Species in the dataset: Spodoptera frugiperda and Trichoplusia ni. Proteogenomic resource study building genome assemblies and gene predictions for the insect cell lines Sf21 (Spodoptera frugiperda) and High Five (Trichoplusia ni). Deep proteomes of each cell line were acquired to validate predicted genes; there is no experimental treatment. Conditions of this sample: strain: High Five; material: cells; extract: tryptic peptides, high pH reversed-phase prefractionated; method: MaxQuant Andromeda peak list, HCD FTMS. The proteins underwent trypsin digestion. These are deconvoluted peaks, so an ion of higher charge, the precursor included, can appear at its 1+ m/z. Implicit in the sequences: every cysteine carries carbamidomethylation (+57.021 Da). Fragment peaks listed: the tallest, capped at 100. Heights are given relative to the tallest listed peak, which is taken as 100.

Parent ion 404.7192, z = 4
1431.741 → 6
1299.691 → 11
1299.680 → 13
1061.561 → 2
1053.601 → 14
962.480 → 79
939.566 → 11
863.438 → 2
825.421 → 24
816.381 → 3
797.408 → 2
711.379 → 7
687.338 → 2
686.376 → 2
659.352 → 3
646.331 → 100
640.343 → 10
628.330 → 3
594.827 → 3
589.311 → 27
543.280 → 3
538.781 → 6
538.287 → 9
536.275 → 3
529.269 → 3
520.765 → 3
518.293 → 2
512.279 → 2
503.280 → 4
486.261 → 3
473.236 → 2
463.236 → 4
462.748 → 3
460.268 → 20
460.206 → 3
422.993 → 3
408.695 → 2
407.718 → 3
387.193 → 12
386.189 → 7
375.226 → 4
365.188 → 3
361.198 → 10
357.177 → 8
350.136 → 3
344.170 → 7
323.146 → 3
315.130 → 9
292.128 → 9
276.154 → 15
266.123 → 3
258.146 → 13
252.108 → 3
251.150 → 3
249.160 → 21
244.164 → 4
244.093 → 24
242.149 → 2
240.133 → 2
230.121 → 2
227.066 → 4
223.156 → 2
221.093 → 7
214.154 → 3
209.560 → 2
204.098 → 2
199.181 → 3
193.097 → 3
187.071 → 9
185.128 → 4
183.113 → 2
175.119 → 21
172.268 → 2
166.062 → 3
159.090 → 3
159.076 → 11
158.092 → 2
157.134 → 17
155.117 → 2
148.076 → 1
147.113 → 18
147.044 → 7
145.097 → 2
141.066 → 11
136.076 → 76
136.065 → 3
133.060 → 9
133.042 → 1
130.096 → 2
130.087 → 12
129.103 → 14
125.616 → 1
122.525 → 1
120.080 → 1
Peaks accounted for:
y1 +K: 147.113
y2 +E: 276.154
y3 +V: 375.226
y4 +Q: 503.280
y5 +H: 640.343
y6 +A: 711.379
y7 +N: 825.421
y8 +H: 962.480
y9^2+ +I: 538.287
y10^2+ +L: 594.827
y12 +DQ: 1431.741
b2 +LA: 185.128
y1-H2O: 129.103
y1-NH3: 130.087
y2-H2O: 258.146
y4-NH3: 486.261
y8-NH3^2+: 473.236
y11-NH3: 1299.680
a2: 157.134
int. ADQ: 315.130
int. HNA: 323.146
int. DQL: 357.177
int. HNAH: 460.206
Peptide candidates:
* LADQLIHNAHQVEK: almost certain
Elemental formula: C70H114N22O22
Matched intensity: 34%
Neutral mass: 1614.848 Da
Order taken from the database: L1-A2, D3-Q4